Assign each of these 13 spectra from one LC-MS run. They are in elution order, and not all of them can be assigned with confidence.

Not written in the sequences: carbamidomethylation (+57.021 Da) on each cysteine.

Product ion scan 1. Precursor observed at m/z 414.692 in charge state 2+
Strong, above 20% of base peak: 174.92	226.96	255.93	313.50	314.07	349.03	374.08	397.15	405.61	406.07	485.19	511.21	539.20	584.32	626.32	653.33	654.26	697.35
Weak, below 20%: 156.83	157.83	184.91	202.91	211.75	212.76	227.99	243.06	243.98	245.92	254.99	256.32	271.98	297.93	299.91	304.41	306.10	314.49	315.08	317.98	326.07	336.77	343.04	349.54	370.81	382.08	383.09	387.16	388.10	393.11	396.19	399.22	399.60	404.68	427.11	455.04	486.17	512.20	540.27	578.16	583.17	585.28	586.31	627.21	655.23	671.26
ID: MADHQAR [0.99]
Elemental formula: C32H53N13O11S
Marked peaks:
m/z 405.61: parent-H2O(2+)
m/z 313.50: y5(2+)
m/z 626.32: y5
m/z 174.92: a2 or y1
m/z 374.08: y3
m/z 511.21: y4
m/z 349.03: y6(2+)
m/z 697.35: y6
m/z 256.32: y4(2+)
m/z 627.21: y5+i
m/z 202.91: b2
m/z 317.98: b3
m/z 455.04: b4
m/z 512.20: y4+i
m/z 583.17: b5
m/z 427.11: a4

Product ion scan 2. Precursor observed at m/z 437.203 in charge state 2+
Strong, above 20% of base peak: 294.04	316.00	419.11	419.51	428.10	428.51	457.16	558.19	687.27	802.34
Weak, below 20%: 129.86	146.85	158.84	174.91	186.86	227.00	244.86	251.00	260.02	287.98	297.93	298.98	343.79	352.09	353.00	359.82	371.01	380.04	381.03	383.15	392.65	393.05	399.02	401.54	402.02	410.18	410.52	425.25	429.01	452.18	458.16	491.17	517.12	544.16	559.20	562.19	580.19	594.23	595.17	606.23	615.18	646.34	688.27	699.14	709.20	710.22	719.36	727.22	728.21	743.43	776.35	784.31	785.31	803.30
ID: AN[+0.9840]ETYFK [0.99]
Elemental formula: C40H56N8O14
Marked peaks:
m/z 428.10: parent-H2O(2+)
m/z 558.19: y4
m/z 802.34: y6
m/z 457.16: y3
m/z 316.00: b3
m/z 294.04: y2
m/z 687.27: y5
m/z 559.20: y4+i
m/z 803.30: y6+i
m/z 401.54: y6(2+)
m/z 186.86: b2
m/z 399.02: b4-H2O
m/z 709.20: b6-H2O
m/z 287.98: a3
m/z 562.19: b5-H2O
m/z 727.22: b6
m/z 688.27: y5+i
m/z 580.19: b5
m/z 458.16: y3+i
m/z 297.93: b3-H2O
m/z 784.31: y6-H2O

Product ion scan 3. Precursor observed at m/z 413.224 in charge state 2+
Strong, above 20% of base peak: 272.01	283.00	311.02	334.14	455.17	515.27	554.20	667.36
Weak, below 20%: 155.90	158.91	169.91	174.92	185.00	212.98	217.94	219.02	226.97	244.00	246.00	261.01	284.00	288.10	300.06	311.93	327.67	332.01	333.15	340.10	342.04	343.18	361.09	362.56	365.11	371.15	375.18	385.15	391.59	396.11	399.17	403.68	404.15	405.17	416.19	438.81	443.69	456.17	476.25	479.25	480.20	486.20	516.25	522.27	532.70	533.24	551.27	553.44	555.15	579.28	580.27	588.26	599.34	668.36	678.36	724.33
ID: TGIVDLAH [0.90]
Elemental formula: C36H60N10O12
Marked peaks:
m/z 554.20: y5
m/z 455.17: y4
m/z 272.01: b3
m/z 667.36: y6
m/z 334.14: y6(2+)
m/z 404.15: parent-H2O(2+)
m/z 371.15: b4
m/z 555.15: y5+i
m/z 226.97: y2
m/z 158.91: b2
m/z 668.36: y6+i
m/z 486.20: b5
m/z 456.17: y4+i
m/z 244.00: a3
m/z 340.10: y3
m/z 343.18: a4
m/z 155.90: y1
m/z 724.33: y7

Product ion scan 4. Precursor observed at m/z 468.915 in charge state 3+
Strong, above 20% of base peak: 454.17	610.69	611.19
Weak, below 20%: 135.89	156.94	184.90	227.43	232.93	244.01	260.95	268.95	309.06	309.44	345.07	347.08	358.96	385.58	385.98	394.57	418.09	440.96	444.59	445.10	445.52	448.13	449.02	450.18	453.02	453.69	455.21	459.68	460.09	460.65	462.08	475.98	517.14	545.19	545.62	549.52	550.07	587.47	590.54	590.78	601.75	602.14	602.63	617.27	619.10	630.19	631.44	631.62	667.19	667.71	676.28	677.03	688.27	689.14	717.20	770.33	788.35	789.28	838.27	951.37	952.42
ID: ALMHYTAYPLPK [0.99]
Elemental formula: C67H101N15O16S
Marked peaks:
m/z 610.69: y10(2+)
m/z 454.17: y4
m/z 788.35: b7
m/z 617.27: y5
m/z 667.19: y11(2+)
m/z 455.21: y4+i
m/z 156.94: a2
m/z 688.27: y6
m/z 951.37: b8
m/z 184.90: b2
m/z 453.02: b4
m/z 394.57: b7(2+)
m/z 244.01: y2
m/z 545.19: y9(2+)
m/z 135.89: Y immonium
m/z 689.14: y6+i

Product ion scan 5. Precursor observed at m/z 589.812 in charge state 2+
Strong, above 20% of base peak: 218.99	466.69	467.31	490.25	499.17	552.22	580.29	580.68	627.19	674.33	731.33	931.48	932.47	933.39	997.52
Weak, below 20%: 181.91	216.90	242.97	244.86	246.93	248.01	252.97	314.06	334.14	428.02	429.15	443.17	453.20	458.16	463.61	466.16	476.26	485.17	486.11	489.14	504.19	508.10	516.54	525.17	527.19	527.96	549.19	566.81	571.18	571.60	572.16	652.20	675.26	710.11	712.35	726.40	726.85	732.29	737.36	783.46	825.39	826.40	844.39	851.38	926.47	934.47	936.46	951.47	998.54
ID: GGKPIVCLTAY [0.99]
Elemental formula: C53H87N13O15S
Marked peaks:
m/z 467.31: y4
m/z 580.68: parent-H2O(2+)
m/z 552.22: b6
m/z 627.19: y5
m/z 499.17: b10(2+)
m/z 997.52: b10
m/z 926.47: b9
m/z 825.39: b8
m/z 936.46: y8
m/z 712.35: b7
m/z 453.20: b5
m/z 252.97: y2
m/z 726.40: y6
m/z 826.40: b8+i
m/z 181.91: y1
m/z 242.97: b3
m/z 998.54: b10+i

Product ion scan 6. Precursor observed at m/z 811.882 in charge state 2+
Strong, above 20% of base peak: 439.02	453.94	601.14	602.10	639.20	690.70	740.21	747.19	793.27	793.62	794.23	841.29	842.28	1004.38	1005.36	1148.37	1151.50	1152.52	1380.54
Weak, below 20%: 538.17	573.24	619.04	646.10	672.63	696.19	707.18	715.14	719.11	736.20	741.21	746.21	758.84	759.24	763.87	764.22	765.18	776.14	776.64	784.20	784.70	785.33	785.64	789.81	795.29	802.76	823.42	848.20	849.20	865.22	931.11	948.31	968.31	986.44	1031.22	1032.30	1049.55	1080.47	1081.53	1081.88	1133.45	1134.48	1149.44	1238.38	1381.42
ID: EIN[+0.9840]NFYTTTVYEK [0.60]; EINN[+0.9840]FYTTTVYEK [0.40]
Marked peaks (first sequence):
m/z 1004.38: y8
m/z 841.29: y7
m/z 601.14: b5-H2O
m/z 1151.50: y9
m/z 740.21: y6
m/z 1005.36: y8+i
m/z 1380.54: y11
m/z 439.02: y3
m/z 1152.52: y9+i
m/z 842.28: y7+i
m/z 690.70: y11(2+)
m/z 639.20: y5
m/z 1381.42: y11+i
m/z 764.22: b6-H2O
m/z 538.17: y4
m/z 741.21: y6+i
m/z 1133.45: y9-H2O
m/z 865.22: b7-H2O
m/z 619.04: b5
m/z 1134.48: y9-H2O+i
m/z 802.76: parent-H2O(2+)
m/z 823.42: y7-H2O

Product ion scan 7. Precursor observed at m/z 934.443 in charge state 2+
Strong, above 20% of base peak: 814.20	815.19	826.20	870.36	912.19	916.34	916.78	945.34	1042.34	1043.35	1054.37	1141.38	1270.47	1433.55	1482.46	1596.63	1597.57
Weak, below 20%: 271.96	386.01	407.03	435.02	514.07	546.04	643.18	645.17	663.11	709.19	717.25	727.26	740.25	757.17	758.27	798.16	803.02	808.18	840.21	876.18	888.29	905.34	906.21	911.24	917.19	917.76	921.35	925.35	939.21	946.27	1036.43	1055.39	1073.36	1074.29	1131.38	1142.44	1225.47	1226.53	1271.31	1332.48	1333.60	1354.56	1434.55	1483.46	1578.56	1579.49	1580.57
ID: YTAVYEVLDGNEQNPR [0.99]
Elemental formula: C81H122N22O29
Marked peaks:
m/z 814.20: y7
m/z 1042.34: y9
m/z 1596.63: b14
m/z 1141.38: y10
m/z 1597.57: b14+i
m/z 1054.37: b9
m/z 815.19: y7+i
m/z 1433.55: y12
m/z 1043.35: y9+i
m/z 826.20: b7
m/z 1482.46: b13
m/z 912.19: y8-NH3
m/z 1270.47: y11
m/z 808.18: b7-H2O
m/z 514.07: y4
m/z 386.01: y3
m/z 643.18: y5
m/z 757.17: y6
m/z 271.96: y2
m/z 1055.39: b9+i
m/z 921.35: b8-H2O
m/z 1434.55: y12+i
m/z 925.35: parent-H2O(2+)
m/z 1483.46: b13+i
m/z 1579.49: b14-NH3
m/z 1354.56: b12
m/z 911.24: y8-H2O
m/z 435.02: b4
m/z 1225.47: b11
m/z 1142.44: y10+i
m/z 1226.53: b11+i
m/z 1580.57: b14-NH3+i
m/z 1578.56: b14-H2O
m/z 939.21: b8
m/z 758.27: y6+i
m/z 727.26: b6
m/z 1271.31: y11+i
m/z 740.25: y6-NH3
m/z 717.25: y12(2+)
m/z 407.03: a4
m/z 709.19: b6-H2O
m/z 798.16: a7
m/z 1036.43: b9-H2O

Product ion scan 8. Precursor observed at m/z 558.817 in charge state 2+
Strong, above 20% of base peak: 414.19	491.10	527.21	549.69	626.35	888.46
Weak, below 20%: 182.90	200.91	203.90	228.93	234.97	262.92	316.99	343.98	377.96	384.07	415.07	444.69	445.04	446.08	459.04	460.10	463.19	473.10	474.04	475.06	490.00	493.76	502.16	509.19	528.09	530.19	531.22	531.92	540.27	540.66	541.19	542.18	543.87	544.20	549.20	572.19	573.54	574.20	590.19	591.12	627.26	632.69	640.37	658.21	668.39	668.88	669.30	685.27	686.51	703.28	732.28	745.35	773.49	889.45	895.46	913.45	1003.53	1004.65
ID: LDN[+0.9840]FVLPIGK [0.99]
Elemental formula: C53H85N11O15
Marked peaks:
m/z 626.35: y6
m/z 888.46: y8
m/z 527.21: y5
m/z 414.19: y4
m/z 549.69: parent-H2O(2+)
m/z 491.10: b4
m/z 590.19: b5
m/z 445.04: y8(2+)
m/z 703.28: b6
m/z 889.45: y8+i
m/z 228.93: b2
m/z 1003.53: y9
m/z 627.26: y6+i
m/z 572.19: b5-H2O
m/z 473.10: b4-H2O
m/z 773.49: y7
m/z 463.19: a4
m/z 685.27: b6-H2O
m/z 502.16: y9(2+)
m/z 528.09: y5+i
m/z 343.98: b3
m/z 415.07: y4+i
m/z 591.12: b5+i
m/z 316.99: y3
m/z 1004.65: y9+i
m/z 895.46: b8-H2O
m/z 913.45: b8

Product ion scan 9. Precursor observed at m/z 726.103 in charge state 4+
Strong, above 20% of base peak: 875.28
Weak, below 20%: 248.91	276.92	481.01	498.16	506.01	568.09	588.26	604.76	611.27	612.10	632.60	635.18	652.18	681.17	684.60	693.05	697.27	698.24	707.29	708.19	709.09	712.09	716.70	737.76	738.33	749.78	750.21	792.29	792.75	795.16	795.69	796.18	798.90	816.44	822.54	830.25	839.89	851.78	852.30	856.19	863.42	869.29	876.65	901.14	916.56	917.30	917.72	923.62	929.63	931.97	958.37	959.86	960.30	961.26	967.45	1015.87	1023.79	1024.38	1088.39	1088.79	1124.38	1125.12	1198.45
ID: IYGTAFAEQSELDNYLHMLAEAEKR picked at isotope +2 [0.75]; IYGTAFAEQ[+0.9840]SELDNYLHMLAEAEKR picked at isotope +1 [0.15]; IYGTAFAEQSELDN[+0.9840]YLHMLAEAEKR picked at isotope +1 [0.05]
Marked peaks (first sequence):
m/z 875.28: y23(3+)
m/z 929.63: y24(3+) or y8-H2O
m/z 869.29: y23-H2O(3+)
m/z 822.54: y21(3+)
m/z 611.27: y15(3+)
m/z 798.90: y20(3+)
m/z 923.62: y24-H2O(3+)
m/z 960.30: y16(2+)
m/z 1124.38: y19(2+)
m/z 1088.79: y18(2+)
m/z 795.69: y13(2+)
m/z 916.56: y15(2+)

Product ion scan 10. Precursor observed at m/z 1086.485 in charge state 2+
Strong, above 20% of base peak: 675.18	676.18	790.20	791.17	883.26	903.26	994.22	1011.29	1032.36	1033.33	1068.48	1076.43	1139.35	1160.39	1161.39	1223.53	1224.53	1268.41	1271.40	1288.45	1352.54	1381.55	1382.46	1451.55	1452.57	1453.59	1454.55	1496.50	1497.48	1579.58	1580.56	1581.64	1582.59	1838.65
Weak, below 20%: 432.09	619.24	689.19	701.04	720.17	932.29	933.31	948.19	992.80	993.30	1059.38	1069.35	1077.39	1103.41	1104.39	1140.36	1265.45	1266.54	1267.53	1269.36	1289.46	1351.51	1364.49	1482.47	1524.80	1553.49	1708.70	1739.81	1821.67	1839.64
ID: DSFLEQYQGAELDPNWMK picked at isotope +1 [0.75]
Marked peaks:
m/z 675.18: y5
m/z 1160.39: y10
m/z 790.20: y6
m/z 1496.50: b13
m/z 1032.36: y8
m/z 1381.55: b12
m/z 1161.39: y10+i
m/z 1497.48: b13+i
m/z 1268.41: b11
m/z 903.26: y7
m/z 1288.45: y11
m/z 1451.55: y12
m/z 1139.35: b10
m/z 676.18: y5+i
m/z 1033.33: y8+i
m/z 1382.46: b12+i
m/z 883.26: b7
m/z 791.17: y6+i
m/z 1579.58: y13
m/z 994.22: b8-NH3
m/z 1011.29: b8
m/z 1271.40: y11-NH3
m/z 1269.36: b11+i
m/z 1289.46: y11+i
m/z 993.30: b8-H2O
m/z 1140.36: b10+i
m/z 1364.49: b12-NH3
m/z 1708.70: y14
m/z 720.17: b6
m/z 1103.41: y9
m/z 1821.67: y15

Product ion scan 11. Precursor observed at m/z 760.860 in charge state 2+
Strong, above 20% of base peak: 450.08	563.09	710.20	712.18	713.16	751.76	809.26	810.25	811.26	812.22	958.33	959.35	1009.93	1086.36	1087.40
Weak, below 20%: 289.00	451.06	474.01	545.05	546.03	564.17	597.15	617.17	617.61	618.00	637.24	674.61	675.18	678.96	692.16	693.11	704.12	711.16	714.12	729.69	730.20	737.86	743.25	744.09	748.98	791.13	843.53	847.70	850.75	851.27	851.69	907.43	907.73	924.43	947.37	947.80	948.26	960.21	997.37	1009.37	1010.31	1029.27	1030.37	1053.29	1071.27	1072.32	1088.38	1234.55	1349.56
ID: TADFGAFVN[+0.9840]FFGAR [0.99]
Elemental formula: C72H97N17O20
Marked peaks:
m/z 712.18: y6
m/z 811.26: y7
m/z 958.33: y8
m/z 713.16: y6+i
m/z 959.35: y8+i
m/z 809.26: b8
m/z 812.22: y7+i
m/z 1086.36: y10
m/z 710.20: b7
m/z 450.08: y4
m/z 563.09: b6
m/z 751.76: parent-H2O(2+)
m/z 791.13: b8-H2O
m/z 674.61: y12(2+)
m/z 692.16: b7-H2O
m/z 1071.27: b10
m/z 545.05: b6-H2O
m/z 597.15: y5
m/z 1029.27: y9
m/z 617.17: y11(2+)
m/z 711.16: b7+i
m/z 451.06: y4+i
m/z 693.11: b7-H2O+i
m/z 474.01: b5-H2O
m/z 924.43: b9
m/z 1072.32: b10+i
m/z 1053.29: b10-H2O
m/z 564.17: b6+i

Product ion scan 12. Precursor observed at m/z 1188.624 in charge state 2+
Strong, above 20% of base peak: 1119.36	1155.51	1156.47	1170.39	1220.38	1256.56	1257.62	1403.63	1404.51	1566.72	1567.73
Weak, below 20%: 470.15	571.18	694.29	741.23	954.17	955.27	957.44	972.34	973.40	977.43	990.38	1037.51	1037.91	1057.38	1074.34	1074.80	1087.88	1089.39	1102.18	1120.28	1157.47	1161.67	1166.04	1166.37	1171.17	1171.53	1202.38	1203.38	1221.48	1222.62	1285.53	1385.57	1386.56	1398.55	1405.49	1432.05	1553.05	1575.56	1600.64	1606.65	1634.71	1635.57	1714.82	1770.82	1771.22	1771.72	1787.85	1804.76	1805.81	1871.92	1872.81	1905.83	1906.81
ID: VQYLTGFYFTPDAMAVTPILK picked at isotope +1 [0.99]
Elemental formula: C114H171N23O30S
Marked peaks:
m/z 1155.51: y11
m/z 1256.56: y12
m/z 1566.72: y14
m/z 1567.73: y14+i
m/z 1403.63: y13
m/z 1156.47: y11+i
m/z 1404.51: y13+i
m/z 1257.62: y12+i
m/z 1119.36: b9
m/z 1220.38: b10
m/z 1804.76: b16
m/z 1203.38: b10-NH3
m/z 1221.48: b10+i
m/z 571.18: y5
m/z 1202.38: b10-H2O
m/z 1770.82: y16
m/z 1805.81: b16+i
m/z 972.34: b8
m/z 1120.28: b9+i
m/z 1385.57: y13-H2O
m/z 741.23: y7
m/z 973.40: b8+i
m/z 1386.56: y13-H2O+i
m/z 470.15: y4
m/z 1905.83: b17
m/z 1634.71: b14
m/z 1871.92: y17
m/z 1787.85: b16-NH3
m/z 1606.65: a14
m/z 1074.34: y19(2+)

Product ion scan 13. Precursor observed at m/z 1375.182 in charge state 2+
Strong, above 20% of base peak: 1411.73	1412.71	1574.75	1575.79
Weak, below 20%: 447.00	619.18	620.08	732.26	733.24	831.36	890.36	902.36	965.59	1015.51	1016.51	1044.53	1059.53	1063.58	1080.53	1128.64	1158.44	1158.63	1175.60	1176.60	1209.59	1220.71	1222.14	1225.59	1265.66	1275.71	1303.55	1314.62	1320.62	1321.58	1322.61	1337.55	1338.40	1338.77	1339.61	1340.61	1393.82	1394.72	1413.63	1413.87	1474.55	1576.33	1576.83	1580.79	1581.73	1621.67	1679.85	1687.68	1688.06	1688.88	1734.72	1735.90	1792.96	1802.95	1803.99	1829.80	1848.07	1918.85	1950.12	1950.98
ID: VTALDNADFDLYPGEILAVIGDN[+0.9840]GAGK [0.95]
Elemental formula: C122H189N29O43
Marked peaks:
m/z 1411.73: y15
m/z 1412.71: y15+i
m/z 1574.75: y16
m/z 1575.79: y16+i
m/z 831.36: y9
m/z 1338.40: b12
m/z 732.26: y8
m/z 1128.64: y12
m/z 1321.58: b12-NH3
m/z 1802.95: y18
m/z 1175.60: b11
m/z 1015.51: y11
m/z 902.36: y10
m/z 619.18: y7
m/z 1803.99: y18+i
m/z 1320.62: b12-H2O
m/z 1621.67: b15
m/z 1314.62: y14
m/z 1176.60: b11+i
m/z 1394.72: y15-NH3
m/z 1322.61: b12-NH3+i
m/z 1735.90: b16+i
m/z 733.24: y8+i
m/z 1016.51: y11+i
m/z 1044.53: b10-H2O
m/z 1158.44: b11-NH3
m/z 1918.85: b18
m/z 1734.72: b16
m/z 1474.55: b14-H2O
m/z 1393.82: y15-H2O
m/z 1829.80: b17-H2O

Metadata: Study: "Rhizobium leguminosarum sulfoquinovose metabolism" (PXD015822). The sample was taken from Rhizobium cf. leguminosarum. The study examines how Rhizobium leguminosarum metabolises sulfoquinovose by comparing whole-cell proteomes of cultures grown with and without sulfoquinovose. Five biological replicates per growth condition were analysed by label-free quantification. Whole-cell lysates in SDS buffer, acetone precipitation, urea/thiourea resuspension, TCEP reduction, chloroacetamide alkylation, overnight trypsin digestion, C18 StageTip cleanup; label-free DDA on LTQ Orbitrap Elite. Experimental condition: material: whole cell lysate; treatment: sulfoquinovose. The protease here was trypsin. The spectra come from LTQ Orbitrap Elite, and fragmentation was by CID. Fragment masses are of low resolution, good to about 0.5 m/z.